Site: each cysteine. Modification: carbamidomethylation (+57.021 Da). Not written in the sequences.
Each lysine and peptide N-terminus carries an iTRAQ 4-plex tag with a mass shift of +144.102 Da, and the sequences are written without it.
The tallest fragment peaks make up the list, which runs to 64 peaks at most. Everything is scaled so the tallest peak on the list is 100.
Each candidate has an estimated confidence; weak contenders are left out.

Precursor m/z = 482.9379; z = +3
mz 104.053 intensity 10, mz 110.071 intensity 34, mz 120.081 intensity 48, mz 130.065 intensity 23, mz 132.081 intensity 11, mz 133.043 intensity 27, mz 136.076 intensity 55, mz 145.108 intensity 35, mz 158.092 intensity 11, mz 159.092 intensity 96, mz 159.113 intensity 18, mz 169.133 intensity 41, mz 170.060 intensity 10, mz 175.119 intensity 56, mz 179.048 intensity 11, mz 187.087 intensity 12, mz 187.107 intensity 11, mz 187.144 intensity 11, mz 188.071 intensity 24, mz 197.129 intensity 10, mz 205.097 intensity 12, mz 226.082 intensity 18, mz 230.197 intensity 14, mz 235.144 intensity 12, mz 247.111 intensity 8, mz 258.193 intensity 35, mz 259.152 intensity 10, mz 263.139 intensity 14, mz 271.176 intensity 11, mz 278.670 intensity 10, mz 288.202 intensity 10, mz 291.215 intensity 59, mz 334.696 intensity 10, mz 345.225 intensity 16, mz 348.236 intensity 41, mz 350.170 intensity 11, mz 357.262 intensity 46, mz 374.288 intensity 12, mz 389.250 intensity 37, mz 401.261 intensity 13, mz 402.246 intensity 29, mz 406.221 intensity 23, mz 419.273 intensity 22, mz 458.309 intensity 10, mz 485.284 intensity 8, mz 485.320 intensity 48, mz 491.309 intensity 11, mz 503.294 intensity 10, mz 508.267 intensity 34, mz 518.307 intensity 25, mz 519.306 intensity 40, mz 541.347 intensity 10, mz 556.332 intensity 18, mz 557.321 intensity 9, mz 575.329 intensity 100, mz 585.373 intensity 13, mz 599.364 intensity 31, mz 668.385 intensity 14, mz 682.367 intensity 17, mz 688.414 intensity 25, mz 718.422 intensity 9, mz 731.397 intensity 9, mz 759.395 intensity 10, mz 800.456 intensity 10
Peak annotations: 575.329 [y4]; 159.092 [immonium W]; 175.119 [y1]; 485.320 [b3]; 357.262 [b2]; 389.250 [y3]; 145.108 [tag ion]; 258.193 [b1]; 599.364 [b4]; 133.043 [immonium C(cam)]; 688.414 [y5]; 230.197 [a1]; 158.092 [y1-NH3]; 271.176 [y2-NH3]; 288.202 [y2]; 759.395 [b5]; 557.321 [y4-H2O]; 731.397 [a5]
First choice: LVQNCLWTLR [firm]
Mods: only the fixed ones; Theoretical neutral mass: 1445.7935 Da; Precursor mass error: -1.1 ppm; Explained intensity: 41%; Cleavages seen: 9 of 9; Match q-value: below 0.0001; Precursor neutral mass: 1445.792 Da; Residues the ladder does not order: none

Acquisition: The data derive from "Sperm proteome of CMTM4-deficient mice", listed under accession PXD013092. Sample species: Mus musculus. Sample conditions: material: sperm; itraq mix: Cmtm4 knockout and wild type. The protein sample was treated with trypsin for digestion. The measurements were made on Q Exactive.